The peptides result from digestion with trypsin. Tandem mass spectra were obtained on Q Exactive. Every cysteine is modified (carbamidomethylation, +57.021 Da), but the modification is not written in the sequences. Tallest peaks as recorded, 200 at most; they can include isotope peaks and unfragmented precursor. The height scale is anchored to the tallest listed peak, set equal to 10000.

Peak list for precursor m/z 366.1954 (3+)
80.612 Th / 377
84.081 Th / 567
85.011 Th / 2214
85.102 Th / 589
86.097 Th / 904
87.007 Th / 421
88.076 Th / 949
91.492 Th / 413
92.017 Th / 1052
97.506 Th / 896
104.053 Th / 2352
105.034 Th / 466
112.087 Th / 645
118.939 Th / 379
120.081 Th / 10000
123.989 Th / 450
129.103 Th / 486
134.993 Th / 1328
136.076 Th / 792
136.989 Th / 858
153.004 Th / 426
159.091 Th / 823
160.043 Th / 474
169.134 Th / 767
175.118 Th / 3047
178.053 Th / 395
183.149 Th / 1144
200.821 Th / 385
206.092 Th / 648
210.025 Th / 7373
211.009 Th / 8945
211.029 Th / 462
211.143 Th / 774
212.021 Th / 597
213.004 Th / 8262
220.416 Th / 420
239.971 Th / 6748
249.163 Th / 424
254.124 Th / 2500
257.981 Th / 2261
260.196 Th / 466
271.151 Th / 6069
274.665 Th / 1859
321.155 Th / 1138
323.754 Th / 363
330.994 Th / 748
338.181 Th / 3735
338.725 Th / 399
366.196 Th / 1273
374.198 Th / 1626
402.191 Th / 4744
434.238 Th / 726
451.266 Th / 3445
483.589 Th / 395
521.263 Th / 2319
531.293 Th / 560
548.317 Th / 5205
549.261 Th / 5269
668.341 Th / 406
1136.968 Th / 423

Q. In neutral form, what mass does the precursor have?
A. 1095.564 Da, the result of (m/z minus 1.00728) times 3.

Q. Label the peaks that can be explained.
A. 175.12 y1+; 338.18 y2+; 451.27 y3+; 548.32 y4+; 274.67 y4++; 271.15 b2+; 402.19 b3+; 549.26 b4+; 321.16 y2-NH3+; 434.24 y3-NH3+; 531.29 y4-NH3+; 254.12 b2-NH3+; 374.20 a3+; 521.26 a4+; 366.20 precursor+++; 183.15 internal-PL-CO; 211.14 internal-PL; 86.10 imm L/I; 104.05 imm M; 112.09 imm R-NH3; 120.08 imm F; 136.08 imm Y

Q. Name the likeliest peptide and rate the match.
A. NRMFPLYR, near certain, 99%

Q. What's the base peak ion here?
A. m/z 120.081 represents imm F, namely the immonium ion of phenylalanine.

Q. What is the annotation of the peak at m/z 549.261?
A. The signal at m/z 549.261 corresponds to b4+, namely the first 4 residues (NRMF), charge 1+.

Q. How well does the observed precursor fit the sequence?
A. Error in ppm: -0.4 (calculated m/z 366.1955).